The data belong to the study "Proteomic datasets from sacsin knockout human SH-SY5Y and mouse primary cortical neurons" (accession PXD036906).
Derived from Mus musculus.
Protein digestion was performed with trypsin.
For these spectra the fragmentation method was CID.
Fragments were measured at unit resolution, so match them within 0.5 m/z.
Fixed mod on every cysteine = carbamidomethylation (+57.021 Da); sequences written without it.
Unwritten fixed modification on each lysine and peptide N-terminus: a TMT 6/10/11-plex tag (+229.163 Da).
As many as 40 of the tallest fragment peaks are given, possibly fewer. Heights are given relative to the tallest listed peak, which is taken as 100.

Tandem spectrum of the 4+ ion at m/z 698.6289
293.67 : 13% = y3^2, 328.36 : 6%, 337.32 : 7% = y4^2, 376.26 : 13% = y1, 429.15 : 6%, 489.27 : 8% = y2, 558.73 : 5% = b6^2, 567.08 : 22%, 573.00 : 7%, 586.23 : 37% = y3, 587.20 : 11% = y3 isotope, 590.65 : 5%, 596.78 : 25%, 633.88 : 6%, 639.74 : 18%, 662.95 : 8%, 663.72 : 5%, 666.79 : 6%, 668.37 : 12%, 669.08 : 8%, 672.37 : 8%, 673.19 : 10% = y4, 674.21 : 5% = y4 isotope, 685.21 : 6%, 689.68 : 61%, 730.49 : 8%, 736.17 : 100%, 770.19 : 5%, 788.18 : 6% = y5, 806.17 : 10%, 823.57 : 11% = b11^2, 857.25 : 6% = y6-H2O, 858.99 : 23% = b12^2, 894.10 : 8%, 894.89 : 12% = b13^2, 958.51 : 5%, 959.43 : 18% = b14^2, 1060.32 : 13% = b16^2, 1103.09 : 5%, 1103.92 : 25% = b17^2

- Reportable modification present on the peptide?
  No, none to report.

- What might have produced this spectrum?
  VSKDEVQNEGTAAESDSPLK
Chance of being right: 99%
Other candidates: nothing close

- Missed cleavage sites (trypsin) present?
  No cut occurred after K3, so the count is 1.